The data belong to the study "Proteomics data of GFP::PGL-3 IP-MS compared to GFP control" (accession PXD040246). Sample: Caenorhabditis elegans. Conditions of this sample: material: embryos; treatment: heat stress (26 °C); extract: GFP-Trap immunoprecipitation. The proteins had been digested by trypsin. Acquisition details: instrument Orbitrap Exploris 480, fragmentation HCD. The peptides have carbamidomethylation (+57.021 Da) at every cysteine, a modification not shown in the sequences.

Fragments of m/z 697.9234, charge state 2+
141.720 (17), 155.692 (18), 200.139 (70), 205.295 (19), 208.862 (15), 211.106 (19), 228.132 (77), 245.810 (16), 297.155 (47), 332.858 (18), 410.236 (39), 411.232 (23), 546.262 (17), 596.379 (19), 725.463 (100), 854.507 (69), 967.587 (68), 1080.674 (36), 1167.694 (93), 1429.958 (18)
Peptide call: NLSLIEPLIGGIR (90%)
Precursor error: +2.1 ppm | Share of listed intensity explained: 77% | Bonds covered: 5 of 12 | Protein match: MMS19 nucleotide excision repair protein (mms-19, O76384) | Position in protein: 279-291 | Organism: Caenorhabditis elegans | Order taken from the database: N1-L2, P7-R13
Fragment annotation: 200.14 is a2, 211.11 is b2-NH3, 228.13 is b2, 297.16 is b3-H2O, 410.24 is b4-H2O, 725.46 is y7, 854.51 is y8, 967.59 is y9, 1080.67 is y10, 1167.69 is y11